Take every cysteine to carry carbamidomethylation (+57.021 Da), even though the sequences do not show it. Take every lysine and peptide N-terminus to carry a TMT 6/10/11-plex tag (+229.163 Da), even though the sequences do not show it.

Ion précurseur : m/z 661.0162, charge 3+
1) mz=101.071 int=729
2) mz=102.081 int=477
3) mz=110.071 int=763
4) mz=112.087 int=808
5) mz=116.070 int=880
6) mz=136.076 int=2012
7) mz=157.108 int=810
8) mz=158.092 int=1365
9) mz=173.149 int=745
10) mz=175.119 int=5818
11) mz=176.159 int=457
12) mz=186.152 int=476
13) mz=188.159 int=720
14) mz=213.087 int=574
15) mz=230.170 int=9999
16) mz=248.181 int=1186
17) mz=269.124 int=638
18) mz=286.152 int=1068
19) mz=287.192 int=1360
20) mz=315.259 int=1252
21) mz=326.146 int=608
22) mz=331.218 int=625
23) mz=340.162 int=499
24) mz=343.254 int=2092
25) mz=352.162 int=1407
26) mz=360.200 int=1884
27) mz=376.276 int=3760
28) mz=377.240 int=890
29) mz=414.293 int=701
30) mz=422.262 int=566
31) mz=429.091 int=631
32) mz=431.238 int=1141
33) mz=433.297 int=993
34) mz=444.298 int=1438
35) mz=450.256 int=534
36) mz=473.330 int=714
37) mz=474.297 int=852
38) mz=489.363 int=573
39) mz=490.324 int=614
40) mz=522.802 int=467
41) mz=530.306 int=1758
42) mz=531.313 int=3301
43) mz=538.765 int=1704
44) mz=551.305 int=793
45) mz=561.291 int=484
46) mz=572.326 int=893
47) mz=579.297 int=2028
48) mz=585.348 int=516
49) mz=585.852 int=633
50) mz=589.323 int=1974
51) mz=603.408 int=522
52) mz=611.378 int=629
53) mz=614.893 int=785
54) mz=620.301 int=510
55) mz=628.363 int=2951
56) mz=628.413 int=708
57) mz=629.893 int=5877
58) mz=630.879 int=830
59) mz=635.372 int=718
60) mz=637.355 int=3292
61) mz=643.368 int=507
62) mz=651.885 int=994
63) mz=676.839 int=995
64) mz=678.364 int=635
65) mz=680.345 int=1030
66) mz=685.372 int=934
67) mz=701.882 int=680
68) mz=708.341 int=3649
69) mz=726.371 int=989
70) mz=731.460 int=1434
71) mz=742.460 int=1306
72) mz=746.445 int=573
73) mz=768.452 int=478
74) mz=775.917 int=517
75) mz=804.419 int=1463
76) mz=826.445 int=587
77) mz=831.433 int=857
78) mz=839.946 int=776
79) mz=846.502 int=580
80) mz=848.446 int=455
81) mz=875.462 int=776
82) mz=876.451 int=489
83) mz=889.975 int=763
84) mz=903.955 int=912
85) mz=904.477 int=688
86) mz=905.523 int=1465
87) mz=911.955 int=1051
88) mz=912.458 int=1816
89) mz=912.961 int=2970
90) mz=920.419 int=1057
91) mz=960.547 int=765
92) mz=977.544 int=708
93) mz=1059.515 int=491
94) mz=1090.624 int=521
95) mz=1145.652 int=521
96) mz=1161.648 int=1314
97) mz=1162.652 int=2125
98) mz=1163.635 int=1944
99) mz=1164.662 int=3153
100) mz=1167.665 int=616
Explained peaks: y1 +R at 175.119, y4 +GAQ at 431.238, y5 +V at 530.306, y7 +IV at 742.460, y8 +Y at 905.523, y9^2+ +R at 531.313, y11^2+ +PD at 637.355, y12^2+ +E at 701.882, b1 +G at 287.192, b2 +Y at 450.256, b3 +E at 579.297, b4 +E at 708.341, b6 +PD at 920.419, b7^2+ +R at 538.765, b8^2+ +Y at 620.301, b9^2+ +I at 676.839, b10^2+ +V at 726.371, b11^2+ +V at 775.917, b12^2+ +G at 804.419, b13^2+ +A at 839.946, b14^2+ +Q at 903.955, y1-H2O at 157.108, y1-NH3 at 158.092, y2-NH3 at 286.152, y9-NH3^2+ at 522.802, b3-H2O at 561.291, b13-NH3^2+ at 831.433, a2 at 422.262, a3 at 551.305, a4 at 680.345, Q immonium at 101.071, R-NH3 immonium at 112.087, Y immonium at 136.076, cleaved tag at 230.170
Peptide call: GYEEPDRYIVVGAQR
Conf.: very high, 99%
Modified residues: only the fixed ones; Theoretical neutral mass: 1980.0268 Da; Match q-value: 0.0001; Source protein: Transferrin receptor protein 1 (Tfrc, Q99376); Residues: 396-410; Organism: Rattus norvegicus; Measured neutral mass: 1980.027 Da; Residues the ladder does not order: P5-D6

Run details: The sample was prepared from Rattus norvegicus. The sample: strain: INS-1E; material: cell lysate; medium: Krebs-Ringer bicarbonate HEPES buffer; multiplexed conditions: high glucose 16.7 mM and low glucose 2.5 mM at 5, 30 and 60 min. Peptides were generated by digestion with trypsin. Instrument: LTQ Orbitrap Elite.